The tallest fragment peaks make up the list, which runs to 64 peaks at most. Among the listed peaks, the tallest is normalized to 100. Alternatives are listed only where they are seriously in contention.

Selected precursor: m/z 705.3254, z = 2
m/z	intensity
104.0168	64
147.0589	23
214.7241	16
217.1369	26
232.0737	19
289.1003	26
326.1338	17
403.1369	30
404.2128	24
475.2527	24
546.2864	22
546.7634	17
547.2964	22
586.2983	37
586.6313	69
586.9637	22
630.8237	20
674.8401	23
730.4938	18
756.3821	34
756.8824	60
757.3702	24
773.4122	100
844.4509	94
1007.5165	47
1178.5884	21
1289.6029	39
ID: C[Propionamide]GGNYAGGLAAQEK (moderate, 75%)
Observed mass: 1408.636 Da
Peaks accounted for: {"773.4122": "y8", "844.4509": "y9", "1007.5165": "y10", "756.3821": "y8-NH3", "403.1369": "b4", "289.1003": "b3", "404.2128": "y3", "475.2527": "y4", "147.0589": "a1", "546.2864": "y5", "1178.5884": "y12", "232.0737": "b2"}

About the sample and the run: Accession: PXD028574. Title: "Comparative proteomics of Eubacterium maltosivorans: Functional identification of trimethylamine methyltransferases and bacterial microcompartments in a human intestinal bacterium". Source species: Eubacterium maltosivorans. Digestion protease: trypsin. Mass spectrometer Orbitrap Exploris 480, fragmentation HCD.